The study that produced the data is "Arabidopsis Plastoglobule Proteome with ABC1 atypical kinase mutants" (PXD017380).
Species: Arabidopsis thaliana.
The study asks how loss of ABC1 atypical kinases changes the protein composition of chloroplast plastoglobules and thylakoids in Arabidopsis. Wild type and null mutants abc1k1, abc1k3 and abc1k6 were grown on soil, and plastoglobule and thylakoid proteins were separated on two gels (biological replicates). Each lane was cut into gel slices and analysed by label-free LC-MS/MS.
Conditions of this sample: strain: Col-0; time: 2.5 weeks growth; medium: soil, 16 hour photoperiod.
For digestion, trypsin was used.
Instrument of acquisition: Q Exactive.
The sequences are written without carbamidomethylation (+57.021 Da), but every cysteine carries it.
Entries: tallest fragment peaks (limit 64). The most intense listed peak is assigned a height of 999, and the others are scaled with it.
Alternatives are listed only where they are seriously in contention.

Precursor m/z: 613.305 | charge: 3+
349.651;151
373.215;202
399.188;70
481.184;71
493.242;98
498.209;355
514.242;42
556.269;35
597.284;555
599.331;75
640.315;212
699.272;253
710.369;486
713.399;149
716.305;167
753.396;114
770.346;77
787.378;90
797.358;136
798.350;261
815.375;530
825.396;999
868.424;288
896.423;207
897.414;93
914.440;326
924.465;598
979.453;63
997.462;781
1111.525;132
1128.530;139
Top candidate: QTFHSDVVVDLVCYR
Certainty: very strong, 99%
Formula: C81H124N22O25S
Calculated monoisotopic mass: 1836.8829 Da
Explained intensity: 67%
Bonds covered: 7 of 14
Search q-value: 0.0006
Precursor neutral mass: 1836.893 Da
Marked peaks:
  597.284 y4
  710.369 y5
  825.396 y6
  924.465 y7
  514.242 b4
  716.305 b6
  815.375 b7
  914.440 b8
  1128.530 b10
  481.184 y3-NH3
  699.272 b6-NH3
  349.651 b6-H2O++
  797.358 b7-H2O
  798.350 b7-NH3
  399.188 b7-H2O++
  896.423 b8-H2O
  897.414 b8-NH3
  787.378 a7